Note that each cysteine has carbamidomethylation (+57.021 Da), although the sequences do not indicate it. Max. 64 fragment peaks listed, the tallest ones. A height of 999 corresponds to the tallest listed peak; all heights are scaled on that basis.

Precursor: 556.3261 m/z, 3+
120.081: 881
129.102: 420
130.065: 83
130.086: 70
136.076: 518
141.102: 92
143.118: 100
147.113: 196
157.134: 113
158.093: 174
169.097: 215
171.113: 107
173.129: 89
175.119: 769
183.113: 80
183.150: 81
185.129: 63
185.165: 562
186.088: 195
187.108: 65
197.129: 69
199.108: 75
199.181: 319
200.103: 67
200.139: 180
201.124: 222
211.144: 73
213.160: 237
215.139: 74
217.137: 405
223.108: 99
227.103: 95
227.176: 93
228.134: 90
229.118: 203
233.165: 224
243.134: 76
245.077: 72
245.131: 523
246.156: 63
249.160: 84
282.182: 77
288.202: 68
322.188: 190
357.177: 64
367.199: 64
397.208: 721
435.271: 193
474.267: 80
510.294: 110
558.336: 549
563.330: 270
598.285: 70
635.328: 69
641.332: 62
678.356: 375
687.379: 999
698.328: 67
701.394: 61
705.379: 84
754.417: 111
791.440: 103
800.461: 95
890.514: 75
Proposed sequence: MIIPALDLIEGQVVR
P(correct): 90%
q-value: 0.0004
Protein: 1-(5-phosphoribosyl)-5-[(5-phosphoribosylamino)methylideneamino] imidazole-4-carboxamide isomerase (hisA, B6EJ92)
Protein's organism: Aliivibrio salmonicida
Ions assigned: y1-NH3 (158.093), y1 (175.119), a2 (217.137), b2 (245.131), internal-IPA (282.182), internal-PALD (397.208), internal-PALDL (510.294), y5 (558.336), y6 (687.379), b7 (754.417), y7 (800.461)

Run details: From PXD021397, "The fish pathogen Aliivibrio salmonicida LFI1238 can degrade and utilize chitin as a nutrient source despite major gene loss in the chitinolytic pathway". Sample origin: Aliivibrio salmonicida LFI1238. Experimental condition: strain: LFI1238; medium: minimal medium with 1% beta-chitin as sole carbon source; time: mid-exponential phase. The protease here was trypsin. Setup: Q Exactive, HCD.